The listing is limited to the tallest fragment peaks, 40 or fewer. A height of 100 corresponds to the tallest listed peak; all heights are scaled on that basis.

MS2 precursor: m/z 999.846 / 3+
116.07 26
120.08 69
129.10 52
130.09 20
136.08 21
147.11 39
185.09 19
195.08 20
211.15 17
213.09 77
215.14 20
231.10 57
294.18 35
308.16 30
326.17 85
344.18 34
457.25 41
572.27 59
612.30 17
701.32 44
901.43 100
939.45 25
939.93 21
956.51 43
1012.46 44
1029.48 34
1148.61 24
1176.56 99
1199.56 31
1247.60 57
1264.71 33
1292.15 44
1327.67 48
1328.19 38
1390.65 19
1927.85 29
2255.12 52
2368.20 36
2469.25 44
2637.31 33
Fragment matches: Imm-F 120.08 | y1-H2O 129.10 | y1-NH3 130.09 | Imm-Y 136.08 | y1 147.11 | PL internal 211.15 | b2-H2O 213.09 | TI internal 215.14 | b2 231.10 | y2 294.18 | b3-H2O 326.17 | b3 344.18 | y3 457.25 | y4 572.27 | b6-H2O 612.30 | y5 701.32 | y7 901.43 | b9 956.51 | y8-NH3 1012.46 | y8 1029.48 | y9 1176.56 | y10 1247.60 | y22++ 1292.15 | y23++ 1327.67 | y11 1390.65 | y19 2255.12 | y20 2368.20 | y21 2469.25 | y23-NH3 2637.31
Putative peptide: ETIANTLGRPLVLNDE(me)AFQSIEDYFK - leaning; ETIANTLGRPLVLND(me)EAFQSIEDYFK - doubtful
Too few site-determining ions to place the modification firmly.
Taxon: Bacillus subtilis | Observed mass: 2996.516 Da

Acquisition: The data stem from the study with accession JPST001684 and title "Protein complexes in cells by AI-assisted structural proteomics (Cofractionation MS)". The sample was sourced from Bacillus subtilis subsp. subtilis str. 168. Recorded for this sample: strain: 168. Protease for the digest: trypsin. Data were collected on Q Exactive.